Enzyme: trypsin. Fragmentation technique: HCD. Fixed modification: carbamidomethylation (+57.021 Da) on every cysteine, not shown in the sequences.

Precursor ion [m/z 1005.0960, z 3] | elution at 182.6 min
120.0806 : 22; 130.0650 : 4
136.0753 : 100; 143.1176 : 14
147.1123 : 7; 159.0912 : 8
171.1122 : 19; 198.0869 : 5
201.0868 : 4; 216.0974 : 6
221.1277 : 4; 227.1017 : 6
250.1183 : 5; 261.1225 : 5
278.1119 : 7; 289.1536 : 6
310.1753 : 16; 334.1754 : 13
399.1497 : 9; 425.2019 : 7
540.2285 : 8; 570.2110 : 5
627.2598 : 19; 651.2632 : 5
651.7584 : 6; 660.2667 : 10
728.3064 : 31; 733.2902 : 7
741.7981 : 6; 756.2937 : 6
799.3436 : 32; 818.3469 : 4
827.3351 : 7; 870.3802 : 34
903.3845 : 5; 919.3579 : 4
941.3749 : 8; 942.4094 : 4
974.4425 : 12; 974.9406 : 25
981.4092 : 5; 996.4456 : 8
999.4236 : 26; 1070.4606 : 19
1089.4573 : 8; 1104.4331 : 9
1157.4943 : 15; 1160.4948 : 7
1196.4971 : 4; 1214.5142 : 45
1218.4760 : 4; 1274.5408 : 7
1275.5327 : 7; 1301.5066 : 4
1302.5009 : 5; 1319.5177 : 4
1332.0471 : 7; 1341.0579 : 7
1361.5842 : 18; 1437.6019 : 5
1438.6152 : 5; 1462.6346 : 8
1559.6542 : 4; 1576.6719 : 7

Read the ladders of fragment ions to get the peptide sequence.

The precursor m/z of 1005.0960 at charge 3+ translates to a neutral mass of 3012.266 Da.

Beginning at water plus a proton (19.018), read the y ions from the C-terminus:
y1 147.1123: +128.0945 = K
y2 310.1753: +163.0630 = Y
y3 425.2019: +115.0266 = D
y4 540.2285: +115.0266 = D
y5 627.2598: +87.0313 = S
y6 728.3064: +101.0466 = T
y7 799.3436: +71.0372 = A
y8 870.3802: +71.0366 = A
y9 999.4236: +129.0434 = E
y10 1070.4606: +71.0370 = A
y11 1157.4943: +87.0337 = S
y12 1214.5142: +57.0199 = G
y13 1361.5842: +147.0700 = F
y14 1462.6346: +101.0504 = T
y15 1576.6719: +114.0373 = N
The gap from the last y ion to the whole peptide (MH+) is 1436.60, which corresponds to residues not identified by this step

b ladder, starting at 1.007 for a proton, read from the N-terminus:
b2 171.1122: +170.1049 = a gap consistent with A + V, or G + L/I
b3 334.1754: +163.0632 = Y
b ion 903.3845: +569.2091 = residues not identified by this step
b ion 1089.4573: +186.0728 = W
b ion 1160.4948: +71.0375 = A
b ion 1274.5408: +114.0460 = N
b ion 1437.6019: +163.0611 = Y

Partial sequence: [170.1049]Y[569.2091]WANYNTFGSAEAATSDDYK.

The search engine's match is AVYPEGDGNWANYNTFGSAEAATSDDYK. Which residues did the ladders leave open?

AV weighs 170.106, for the gap of 170.1049.
PEGDGN weighs 569.208, for the gap of 569.2091.
Whole peptide: calculated 3012.269 Da, measured 3012.266.

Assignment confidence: 99%
Fragment annotation: 136.0753 = Imm-Y; 1214.5142 = y12; 870.3802 = y8; 799.3436 = y7; 728.3064 = y6; 999.4236 = y9; 120.0806 = Imm-F; 627.2598 = y5; 1070.4606 = y10; 171.1122 = b2; 1361.5842 = y13; 310.1753 = y2; 1157.4943 = y11; 143.1176 = a2; 334.1754 = b3; 399.1497 = PEGD internal; 159.0912 = Imm-W; 540.2285 = y4; 1462.6346 = y14; 1089.4573 = b10; 278.1119 = NY internal; 1576.6719 = y15; 147.1123 = y1; 1160.4948 = b11; 1332.0471 = y25-NH3++; 425.2019 = y3; 1274.5408 = b12; 216.0974 = NT internal; 227.1017 = PE internal; 570.2110 = PEGDGN internal; 1438.6152 = b13 13C; 198.0869 = NT-H2O internal; 1437.6019 = b13; 261.1225 = YP internal; 903.3845 = b9; 981.4092 = y9-H2O; 250.1183 = NY-CO internal; 1196.4971 = y12-H2O; 201.0868 = AE internal; 1559.6542 = y15-NH3